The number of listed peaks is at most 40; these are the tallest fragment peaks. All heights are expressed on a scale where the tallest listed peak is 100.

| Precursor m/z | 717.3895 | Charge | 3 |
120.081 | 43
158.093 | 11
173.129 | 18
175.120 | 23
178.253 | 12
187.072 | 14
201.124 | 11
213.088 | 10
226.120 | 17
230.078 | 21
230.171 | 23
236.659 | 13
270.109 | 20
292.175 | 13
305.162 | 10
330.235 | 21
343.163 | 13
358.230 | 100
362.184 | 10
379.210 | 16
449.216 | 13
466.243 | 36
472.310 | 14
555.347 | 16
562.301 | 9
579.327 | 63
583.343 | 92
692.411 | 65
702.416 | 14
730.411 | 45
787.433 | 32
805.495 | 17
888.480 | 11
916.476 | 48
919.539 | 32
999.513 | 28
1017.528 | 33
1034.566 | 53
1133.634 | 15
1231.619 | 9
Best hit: (+229.16)-QPQFGETVDNLILSGFR (firm, 99%)
Monoisotopic mass: 2149.1371 Da; Share of listed intensity explained: 92%; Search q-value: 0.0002; Protein match: Putative signal transduction protein with CBS and DRTGG domains (Dhaf_2409, B8FTK3); Location: 310-326; Protein's organism: Desulfitobacterium hafniense; Observed mass: 2149.147 Da; Order taken from the database: P2-Q3, G15-F16
Peak identities: 120.081 = imm. F; 158.093 = y(1)-NH3; 173.129 = int(TV-CO); 175.120 = y(1); 187.072 = int(GE); 201.124 = int(TV); 226.120 = int(PQ); 230.078 = int(DN); 230.171 = tag ion; 305.162 = y(2)-NH3; 330.235 = a(1); 343.163 = int(DNL); 358.230 = b(1); 362.184 = y(3)-NH3; 379.210 = y(3); 449.216 = y(4)-NH3; 466.243 = y(4); 555.347 = a(3); 562.301 = y(5)-NH3; 579.327 = y(5); 583.343 = b(3); 692.411 = y(6); 702.416 = a(4); 730.411 = b(4); 787.433 = b(5); 805.495 = y(7); 888.480 = a(6); 916.476 = b(6); 919.539 = y(8); 999.513 = b(7)-H2O; 1017.528 = b(7); 1034.566 = y(9); 1133.634 = y(10); 1231.619 = b(9)

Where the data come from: The material is from Desulfitobacterium hafniense DCB-2. Sample conditions: strain: DCB-2; material: cells; extract: OFF-Gel peptide fraction; fraction: 02. The peptides result from digestion with trypsin. Setup: Orbitrap Fusion Lumos, HCD.